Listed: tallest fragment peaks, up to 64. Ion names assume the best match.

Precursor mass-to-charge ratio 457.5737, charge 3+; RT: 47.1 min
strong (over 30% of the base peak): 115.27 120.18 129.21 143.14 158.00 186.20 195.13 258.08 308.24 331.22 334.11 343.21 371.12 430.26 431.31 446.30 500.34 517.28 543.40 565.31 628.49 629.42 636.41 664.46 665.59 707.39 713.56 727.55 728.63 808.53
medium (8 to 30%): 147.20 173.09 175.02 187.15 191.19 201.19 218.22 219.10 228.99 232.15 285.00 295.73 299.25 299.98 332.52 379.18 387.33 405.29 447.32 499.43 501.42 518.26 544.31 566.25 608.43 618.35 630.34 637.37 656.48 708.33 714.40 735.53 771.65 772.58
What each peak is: y1 = 147.20; y2 = 218.22; y3 = 331.22; y4 = 446.30; y5 = 517.28; y6 = 664.46; y7 = 735.53; b2 = 195.13; b3 = 308.24; b4 = 379.18; b6 = 565.31; b7 = 636.41; b8 = 707.39; y2-NH3 = 201.19; b7-H2O = 618.35; imm F = 120.18; y5 isotope = 518.26; b6 isotope = 566.25; b7 isotope = 637.37; y6 isotope = 665.59; b8 isotope = 708.33
Call: GHLAGEAAFADLAK
Probability: 99%
Cleavages seen: 11 of 13
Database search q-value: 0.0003
From protein: Tungsten-containing formylmethanofuran dehydrogenase, subunit B (Mext_1827, A0ABF7PFG9)
Residues: 159-172
Taxon: Methylorubrum extorquens
Measured neutral mass: 1369.699 Da

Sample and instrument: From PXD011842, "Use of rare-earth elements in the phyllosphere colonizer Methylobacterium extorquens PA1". The sample derives from Methylorubrum extorquens PA1. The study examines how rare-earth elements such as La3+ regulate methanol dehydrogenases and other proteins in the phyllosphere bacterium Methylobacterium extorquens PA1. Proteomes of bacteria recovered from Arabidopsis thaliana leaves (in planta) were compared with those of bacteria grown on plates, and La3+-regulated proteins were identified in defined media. Experimental condition: strain: PA1; material: bacterial cells. Protein cleavage by trypsin. Mass spectrometer: Orbitrap Fusion. Fragmentation method: HCD. Expect fragment mass errors of up to 0.5 m/z.